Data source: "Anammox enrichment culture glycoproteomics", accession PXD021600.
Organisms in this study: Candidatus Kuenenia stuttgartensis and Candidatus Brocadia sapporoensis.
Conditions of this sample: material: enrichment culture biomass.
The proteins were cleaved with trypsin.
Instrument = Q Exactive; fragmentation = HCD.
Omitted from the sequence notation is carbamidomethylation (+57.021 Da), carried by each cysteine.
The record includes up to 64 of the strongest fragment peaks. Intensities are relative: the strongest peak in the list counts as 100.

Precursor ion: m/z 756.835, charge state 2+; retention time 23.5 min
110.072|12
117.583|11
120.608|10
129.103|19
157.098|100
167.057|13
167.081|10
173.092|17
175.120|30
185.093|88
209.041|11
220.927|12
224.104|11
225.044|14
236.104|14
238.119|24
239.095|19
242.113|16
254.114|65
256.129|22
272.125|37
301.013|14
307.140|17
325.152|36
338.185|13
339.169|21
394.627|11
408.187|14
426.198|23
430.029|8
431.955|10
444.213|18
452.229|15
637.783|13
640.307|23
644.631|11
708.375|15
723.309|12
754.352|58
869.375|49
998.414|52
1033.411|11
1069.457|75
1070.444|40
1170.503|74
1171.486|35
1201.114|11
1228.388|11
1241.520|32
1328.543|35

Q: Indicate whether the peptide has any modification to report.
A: None.

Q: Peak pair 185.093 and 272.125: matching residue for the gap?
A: Delta = 87.032; match: serine (S) (residue mass 87.032).

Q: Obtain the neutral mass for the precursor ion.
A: It comes to 1511.655 Da, via (m/z − 1.00728) × 2.

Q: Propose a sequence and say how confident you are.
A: SPSATAEDNSTNYR
Posterior probability: 99%

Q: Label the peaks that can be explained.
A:
175.12 → y1
338.19 → y2
452.23 → y3
640.31 → y5
754.35 → y6
869.38 → y7
998.41 → y8
1069.46 → y9
1170.50 → y10
1241.52 → y11
185.09 → b2
272.13 → b3
444.21 → b5
167.08 → b2-H2O
254.11 → b3-H2O
325.15 → b4-H2O
426.20 → b5-H2O
157.10 → a2
173.09 → int(AT)
238.12 → int(PSA-H2O)
256.13 → int(PSA)

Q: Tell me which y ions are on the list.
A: y1, y2, y3, y5, y6, y7, y8, y9, y10 and y11.